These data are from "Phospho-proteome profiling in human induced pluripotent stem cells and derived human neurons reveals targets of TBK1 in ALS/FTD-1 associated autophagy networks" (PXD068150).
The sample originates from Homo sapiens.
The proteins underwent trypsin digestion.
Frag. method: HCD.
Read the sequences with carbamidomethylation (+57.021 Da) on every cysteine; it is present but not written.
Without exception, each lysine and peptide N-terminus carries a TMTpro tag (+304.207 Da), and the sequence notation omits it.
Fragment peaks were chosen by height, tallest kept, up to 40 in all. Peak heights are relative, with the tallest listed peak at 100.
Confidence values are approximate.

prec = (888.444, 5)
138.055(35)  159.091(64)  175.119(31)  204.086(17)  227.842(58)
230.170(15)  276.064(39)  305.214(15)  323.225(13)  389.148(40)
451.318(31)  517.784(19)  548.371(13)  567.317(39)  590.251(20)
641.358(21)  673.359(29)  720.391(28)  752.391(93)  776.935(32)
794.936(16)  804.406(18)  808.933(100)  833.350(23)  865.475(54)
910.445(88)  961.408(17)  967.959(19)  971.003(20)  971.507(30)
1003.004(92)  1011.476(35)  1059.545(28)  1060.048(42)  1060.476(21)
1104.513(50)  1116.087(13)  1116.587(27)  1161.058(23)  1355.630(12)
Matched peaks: 175.119 [y1], 590.251 [y5], 833.350 [y7], 961.408 [y8], 1060.476 [y9], 804.406 [y11^2+], 910.445 [y13^2+], 967.959 [y14^2+], 1011.476 [y15^2+], 1104.513 [y16^2+], 1161.058 [y17^2+], 517.784 [b6^2+], 567.317 [b7^2+], 673.359 [b9^2+], 752.391 [b11^2+], 808.933 [b12^2+], 865.475 [b13^2+], 1003.004 [b15^2+], 1059.545 [b16^2+], 1116.087 [b17^2+], 276.064 [int. CD], 389.148 [int. LCD], 159.091 [immonium W], 305.214 [whole tag], 1060.048 [b16^2+ 13C], 1116.587 [b17^2+ 13C]
Possible peptides:
1. IM[+15.9949]RPTDVPDTGLLCDLLWSDPDKDVQGWGENDR (secure)
Formula: C180[13C]14H303N47[15N]4O63S2
Matched intensity: 75%
Bond coverage: 18 of 32
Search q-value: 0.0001
Precursor neutral mass: 4437.184 Da